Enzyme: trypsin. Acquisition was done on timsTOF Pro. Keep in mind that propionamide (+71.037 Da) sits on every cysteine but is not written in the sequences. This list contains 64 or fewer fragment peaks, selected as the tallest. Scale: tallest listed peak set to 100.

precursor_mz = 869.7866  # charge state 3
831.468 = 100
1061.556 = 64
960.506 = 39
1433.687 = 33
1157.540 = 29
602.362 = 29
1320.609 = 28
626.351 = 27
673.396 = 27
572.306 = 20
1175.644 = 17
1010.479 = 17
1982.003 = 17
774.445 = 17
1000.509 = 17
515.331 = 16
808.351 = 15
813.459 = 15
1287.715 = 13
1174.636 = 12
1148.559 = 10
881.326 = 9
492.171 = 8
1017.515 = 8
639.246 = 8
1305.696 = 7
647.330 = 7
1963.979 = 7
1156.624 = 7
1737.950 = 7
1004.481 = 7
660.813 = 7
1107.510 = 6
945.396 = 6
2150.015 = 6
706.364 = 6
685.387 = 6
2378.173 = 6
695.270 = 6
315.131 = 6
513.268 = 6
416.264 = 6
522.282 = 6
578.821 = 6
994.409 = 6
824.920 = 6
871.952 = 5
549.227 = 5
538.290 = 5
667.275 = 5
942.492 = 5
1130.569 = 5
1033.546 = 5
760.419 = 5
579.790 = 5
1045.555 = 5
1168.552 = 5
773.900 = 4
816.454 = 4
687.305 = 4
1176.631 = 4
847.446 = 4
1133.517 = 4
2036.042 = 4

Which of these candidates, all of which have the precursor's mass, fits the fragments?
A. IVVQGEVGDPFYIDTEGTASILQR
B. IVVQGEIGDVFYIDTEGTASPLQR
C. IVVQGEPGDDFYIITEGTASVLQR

C: IVVQGEPGDDFYIITEGTASVLQR.

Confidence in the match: secure
Peak annotations: 315.131 (QGE internal), 416.264 (y3), 515.331 (y4), 522.282 (y10-H2O 2+), 578.821 (y11-H2O 2+), 602.362 (y5), 626.351 (b6), 673.396 (y6), 695.270 (PGDDFY internal), 706.364 (b7-NH3), 774.445 (y7), 813.459 (y8-H2O), 831.468 (y8), 942.492 (y9-H2O), 960.506 (y9), 1010.479 (b10), 1061.556 (y10), 1148.559 (y21 2+), 1156.624 (y11-H2O), 1157.540 (b11), 1174.636 (y11), 1175.644 (y11 isotope), 1287.715 (y12), 1320.609 (b12), 1433.687 (b13), 1963.979 (y18-H2O), 1982.003 (y18), 2150.015 (y20-H2O), 2378.173 (y22-NH3)